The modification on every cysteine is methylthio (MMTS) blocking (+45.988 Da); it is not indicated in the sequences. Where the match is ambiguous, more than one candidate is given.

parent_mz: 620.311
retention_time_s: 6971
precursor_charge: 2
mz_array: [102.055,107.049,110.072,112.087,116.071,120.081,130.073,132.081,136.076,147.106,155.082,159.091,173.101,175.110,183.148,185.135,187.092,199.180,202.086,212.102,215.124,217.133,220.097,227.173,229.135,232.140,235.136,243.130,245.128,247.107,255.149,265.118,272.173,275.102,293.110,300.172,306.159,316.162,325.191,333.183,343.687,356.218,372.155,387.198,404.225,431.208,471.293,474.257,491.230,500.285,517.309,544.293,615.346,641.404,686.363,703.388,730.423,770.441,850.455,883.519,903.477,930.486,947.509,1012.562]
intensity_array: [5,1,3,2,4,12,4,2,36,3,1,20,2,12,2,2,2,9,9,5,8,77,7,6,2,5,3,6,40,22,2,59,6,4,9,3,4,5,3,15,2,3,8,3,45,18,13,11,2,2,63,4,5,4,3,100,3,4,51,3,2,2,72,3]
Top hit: EYPFWLATGR
Assignment confidence: 0.99
Matched intensity: 78% | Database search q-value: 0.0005 | Residues whose order the peaks leave open: E1-Y2, A7-T8, G9-R10
Labelled peaks: 102.055 (a1), 112.087 (imm R-NH3), 120.081 (imm F), 136.076 (imm Y), 159.091 (imm W), 217.133 (int PF-CO), 232.140 (y2), 245.128 (int PF), 265.118 (a2), 275.102 (b2-H2O), 293.110 (b2), 300.172 (int WL), 316.162 (y3-NH3), 343.687 (y6-NH3++), 372.155 (b3-H2O), 387.198 (y4-NH3), 404.225 (y4), 431.208 (int PFW), 474.257 (y8++), 500.285 (y5-NH3), 517.309 (y5), 544.293 (int PFWL), 686.363 (y6-NH3), 703.388 (y6), 850.455 (y7), 930.486 (y8-NH3), 947.509 (y8)

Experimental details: The sample originates from Campylobacter jejuni subsp. jejuni 81116. Experimental condition: strain: 81116; genome: CP000814; material: cells; extract: periplasmic proteins (osmotic shock, TCA precipitation); medium: BHI with 5% fetal bovine serum; time: 16-18 h; setting: microaerobic, 37 °C. Peptides were produced with trypsin as the protease. Instrument for these spectra: Q Exactive.